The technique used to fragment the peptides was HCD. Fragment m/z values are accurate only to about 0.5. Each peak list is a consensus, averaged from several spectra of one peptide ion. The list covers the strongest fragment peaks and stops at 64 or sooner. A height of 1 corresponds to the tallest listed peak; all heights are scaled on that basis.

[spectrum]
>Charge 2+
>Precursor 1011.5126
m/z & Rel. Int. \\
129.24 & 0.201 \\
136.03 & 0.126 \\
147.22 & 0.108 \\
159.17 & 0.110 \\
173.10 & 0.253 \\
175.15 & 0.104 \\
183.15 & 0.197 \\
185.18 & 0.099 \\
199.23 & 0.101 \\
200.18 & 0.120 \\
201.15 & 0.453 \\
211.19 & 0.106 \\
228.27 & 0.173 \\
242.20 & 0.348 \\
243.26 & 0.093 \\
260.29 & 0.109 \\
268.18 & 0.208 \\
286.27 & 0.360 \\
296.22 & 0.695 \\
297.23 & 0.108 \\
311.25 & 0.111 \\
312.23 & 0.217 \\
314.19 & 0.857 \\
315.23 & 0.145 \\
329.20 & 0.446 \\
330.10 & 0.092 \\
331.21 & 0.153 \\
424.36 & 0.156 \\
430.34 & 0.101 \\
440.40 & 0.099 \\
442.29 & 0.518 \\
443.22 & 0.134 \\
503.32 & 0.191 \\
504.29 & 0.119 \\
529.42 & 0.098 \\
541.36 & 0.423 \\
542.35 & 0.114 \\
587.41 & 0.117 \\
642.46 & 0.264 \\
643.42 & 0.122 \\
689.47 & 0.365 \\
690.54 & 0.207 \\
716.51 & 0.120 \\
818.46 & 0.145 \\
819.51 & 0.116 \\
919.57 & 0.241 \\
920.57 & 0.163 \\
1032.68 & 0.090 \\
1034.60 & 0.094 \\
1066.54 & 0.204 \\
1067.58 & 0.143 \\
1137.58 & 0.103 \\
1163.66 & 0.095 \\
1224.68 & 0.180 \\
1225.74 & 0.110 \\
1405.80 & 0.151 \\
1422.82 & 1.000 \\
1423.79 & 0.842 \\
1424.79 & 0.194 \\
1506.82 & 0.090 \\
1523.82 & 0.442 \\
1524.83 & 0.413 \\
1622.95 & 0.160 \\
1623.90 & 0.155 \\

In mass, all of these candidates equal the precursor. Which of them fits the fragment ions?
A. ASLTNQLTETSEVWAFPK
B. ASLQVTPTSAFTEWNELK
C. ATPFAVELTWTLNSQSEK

Answer: B
The b and y ions that match come to 2 for A, 13 for B and 4 for C.

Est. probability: 99%
What each peak is: 147.22 -> y1 +K; 260.29 -> y2 +L; 503.32 -> y4 +NE; 689.47 -> y5 +W; 818.46 -> y6 +E; 919.57 -> y7 +T; 1066.54 -> y8 +F; 1137.58 -> y9 +A; 1224.68 -> y10 +S; 1422.82 -> y12 +PT; 1523.82 -> y13 +T; 1622.95 -> y14 +V; 129.24 -> y1-H2O; 242.20 -> y2-H2O; 1405.80 -> y12-NH3; 1506.82 -> y13-NH3; 690.54 -> y5 M+1; 920.57 -> y7 M+1; 1067.58 -> y8 M+1; 1225.74 -> y10 M+1; 1423.79 -> y12 M+1; 1524.83 -> y13 M+1; 1623.90 -> y14 M+1